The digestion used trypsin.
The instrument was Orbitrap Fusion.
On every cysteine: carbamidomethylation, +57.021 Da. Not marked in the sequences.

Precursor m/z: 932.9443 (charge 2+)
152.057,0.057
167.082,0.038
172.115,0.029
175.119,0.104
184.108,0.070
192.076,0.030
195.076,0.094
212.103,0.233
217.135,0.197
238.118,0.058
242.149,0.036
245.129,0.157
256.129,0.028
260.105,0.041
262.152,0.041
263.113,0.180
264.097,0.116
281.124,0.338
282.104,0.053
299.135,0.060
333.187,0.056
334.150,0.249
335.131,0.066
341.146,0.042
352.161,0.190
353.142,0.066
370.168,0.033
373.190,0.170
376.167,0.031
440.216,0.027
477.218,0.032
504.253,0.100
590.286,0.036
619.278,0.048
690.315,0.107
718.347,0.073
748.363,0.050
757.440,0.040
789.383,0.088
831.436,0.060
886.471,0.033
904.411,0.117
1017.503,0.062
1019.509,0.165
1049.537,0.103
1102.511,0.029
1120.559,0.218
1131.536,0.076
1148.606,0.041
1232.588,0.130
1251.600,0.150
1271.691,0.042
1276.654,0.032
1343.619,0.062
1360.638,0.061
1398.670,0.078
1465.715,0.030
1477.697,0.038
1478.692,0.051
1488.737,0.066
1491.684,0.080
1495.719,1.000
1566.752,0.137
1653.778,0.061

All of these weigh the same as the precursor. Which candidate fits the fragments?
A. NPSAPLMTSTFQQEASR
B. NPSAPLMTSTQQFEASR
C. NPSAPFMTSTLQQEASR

NPSAPFMTSTLQQEASR, candidate C. A count of matched b and y ions gives 13 for A, 11 for B and 17 for C.

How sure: confident
What each peak is:
| m/z | ion |
|---|---|
| 175.119 | y1 |
| 262.152 | y2 |
| 333.187 | y3 |
| 590.286 | y5 |
| 718.347 | y6 |
| 831.436 | y7 |
| 1019.509 | y9 |
| 1120.559 | y10 |
| 1251.600 | y11 |
| 1398.670 | y12 |
| 1495.719 | y13 |
| 748.363 | y13²⁺ |
| 1566.752 | y14 |
| 1653.778 | y15 |
| 212.103 | b2 |
| 299.135 | b3 |
| 370.168 | b4 |
| 1477.697 | y13-H2O |
| 1478.692 | y13-NH3 |
| 195.076 | b2-NH3 |
| 281.124 | b3-H2O |
| 352.161 | b4-H2O |
| 353.142 | b4-NH3 |
| 184.108 | a2 |
| 238.118 | int PSA-H2O |
| 242.149 | int LQ |
| 256.129 | int PSA |
| 376.167 | int PFM |
| 477.218 | int PFMT |
Probable second peptide in the scan: MIQMQTNLDVADNSGAR, charge 2, m/z 932.44; its peaks: b2 245.129, b3 373.190, y5 504.253, y6 619.278, y7 690.315, y8 789.383, y9 904.411, y11 1131.536, y12 1232.588, y13 1360.638, y14 1491.684